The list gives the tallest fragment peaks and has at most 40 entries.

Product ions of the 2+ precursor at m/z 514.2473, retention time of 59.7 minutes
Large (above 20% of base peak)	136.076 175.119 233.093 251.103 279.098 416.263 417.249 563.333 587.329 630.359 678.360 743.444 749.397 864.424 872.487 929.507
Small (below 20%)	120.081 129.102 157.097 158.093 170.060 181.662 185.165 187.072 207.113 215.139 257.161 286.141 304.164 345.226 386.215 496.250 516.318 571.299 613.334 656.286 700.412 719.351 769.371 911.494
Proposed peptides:
1) YDADFAAVR: 99%
Modifications: none
Chemical formula: C46H66N12O15
Theoretical neutral mass: 1026.4771 Da
Precursor error: +2.9 ppm
Observed mass: 1026.480 Da
Assigned peaks:
imm(F) 120.08
imm(Y) 136.08
y1-17 158.09
y1 175.12
DA internal 187.07
a2 251.10
y2-17 257.16
b2 279.10
y3 345.23
y4 416.26
y5 563.33
y6 678.36
y7 749.40
y8 864.42
Looks chimeric with: VGEINVIER, 2+, precursor 514.79. Ions: b2 157.10, b3 286.14, y2 304.16, y3 417.25, y4 516.32, y5 630.36, y6 743.44, y7 872.49, y8 929.51

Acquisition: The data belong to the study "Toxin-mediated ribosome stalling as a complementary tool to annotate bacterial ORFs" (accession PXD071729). In terms of species, the sample is from Mycobacterium tuberculosis H37Rv. The enzyme used for digestion was trypsin. MS/MS acquired on Orbitrap Eclipse.